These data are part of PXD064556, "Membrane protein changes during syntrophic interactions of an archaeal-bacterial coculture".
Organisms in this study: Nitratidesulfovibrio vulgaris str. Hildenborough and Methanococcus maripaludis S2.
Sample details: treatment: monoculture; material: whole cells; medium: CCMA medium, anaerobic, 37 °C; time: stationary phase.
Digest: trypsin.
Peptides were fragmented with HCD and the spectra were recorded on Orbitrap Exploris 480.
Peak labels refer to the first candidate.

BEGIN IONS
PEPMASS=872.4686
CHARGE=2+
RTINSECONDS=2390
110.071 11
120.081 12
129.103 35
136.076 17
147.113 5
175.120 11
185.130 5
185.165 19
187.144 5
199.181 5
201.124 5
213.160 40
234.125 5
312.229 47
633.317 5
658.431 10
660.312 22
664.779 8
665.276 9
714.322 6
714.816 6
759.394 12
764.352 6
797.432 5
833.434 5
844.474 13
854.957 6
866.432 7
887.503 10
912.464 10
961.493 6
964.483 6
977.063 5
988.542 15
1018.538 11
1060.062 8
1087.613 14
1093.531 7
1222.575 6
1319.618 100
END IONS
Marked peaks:
y1 +R 175.12
y5 633.32
y7 +SI 833.43
y8 +M 964.48
y9 +E 1093.53
y10 +E 1222.58
y11 +P 1319.62
y11++ 660.31
b2 +LV 213.16
b3 +V 312.23
a2 185.17
int(SI) 201.12
Possible sequences: {"LVVIPEEMSILESER": "50%", "IVVIPEEMSILESER": "50%"}